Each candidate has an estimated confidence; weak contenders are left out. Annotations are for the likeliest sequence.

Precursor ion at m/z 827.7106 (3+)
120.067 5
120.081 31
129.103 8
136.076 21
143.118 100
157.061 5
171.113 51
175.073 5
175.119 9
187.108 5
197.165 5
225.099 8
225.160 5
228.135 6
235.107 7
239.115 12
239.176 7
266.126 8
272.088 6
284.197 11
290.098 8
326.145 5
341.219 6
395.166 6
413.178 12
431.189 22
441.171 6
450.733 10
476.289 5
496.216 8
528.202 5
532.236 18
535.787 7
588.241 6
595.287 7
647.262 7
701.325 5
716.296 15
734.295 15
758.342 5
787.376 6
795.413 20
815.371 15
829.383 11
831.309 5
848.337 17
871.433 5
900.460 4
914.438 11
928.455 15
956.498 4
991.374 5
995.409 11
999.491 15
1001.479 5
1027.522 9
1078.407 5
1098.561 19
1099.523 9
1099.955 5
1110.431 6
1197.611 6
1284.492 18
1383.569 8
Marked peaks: 120.067 -> y1 +T | 431.189 -> y4 +HSS | 532.236 -> y5 +T | 647.262 -> y6 +D | 734.295 -> y7 +S | 848.337 -> y8 +N | 995.409 -> y9 +F | 1110.431 -> y10 +D | 1284.492 -> y12 +SS | 1383.569 -> y13 +V | 171.113 -> b2 +GI | 284.197 -> b3 +L | 341.219 -> b4 +G | 871.433 -> b8 | 999.491 -> b9 +Q | 1098.561 -> b10 +V | 413.178 -> y4-H2O | 831.309 -> y8-NH3 | 143.118 -> a2 | 157.061 -> int(SS-H2O) | 175.073 -> int(SS) | 187.108 -> int(VS) | 225.099 -> int(HS) | 228.135 -> int(QV) | 239.115 -> int(TH) | 266.126 -> int(HQ) | 272.088 -> int(SSD-H2O) | 290.098 -> int(SSD) | 326.145 -> int(THS) | 395.166 -> int(EHQ) | 441.171 -> int(SDTH) | 496.216 -> int(TEHQ) | 120.081 -> imm. F | 136.076 -> imm. Y
Call: GILGYTEHQVVSSDFNSDTHSST
ID confidence: high, 99%
Runners-up: none close
Modified residues: none
Bond coverage: 15 of 22
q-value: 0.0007
Protein: Glyceraldehyde-3-phosphate dehydrogenase (GAPDH, P04406)
Protein positions: 272-294
Species: Homo sapiens
Cleavage: one end was not made by the enzyme
Order not fixed by the main ion series: G1-I2, Y5-H8, H20-S22

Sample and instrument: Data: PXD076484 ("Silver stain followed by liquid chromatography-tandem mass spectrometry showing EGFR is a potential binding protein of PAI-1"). Species sampled: Homo sapiens. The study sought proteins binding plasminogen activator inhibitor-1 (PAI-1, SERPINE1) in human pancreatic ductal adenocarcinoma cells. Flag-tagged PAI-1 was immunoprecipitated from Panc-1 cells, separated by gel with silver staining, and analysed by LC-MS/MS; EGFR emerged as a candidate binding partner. Recorded for this sample: strain: Panc-1; material: pancreatic ductal adenocarcinoma cells; treatment: pull-down with bait Flag-PAI-1; extract: anti-Flag immunoprecipitate. The digestion used trypsin. Acquisition details: instrument Q Exactive Plus, fragmentation HCD.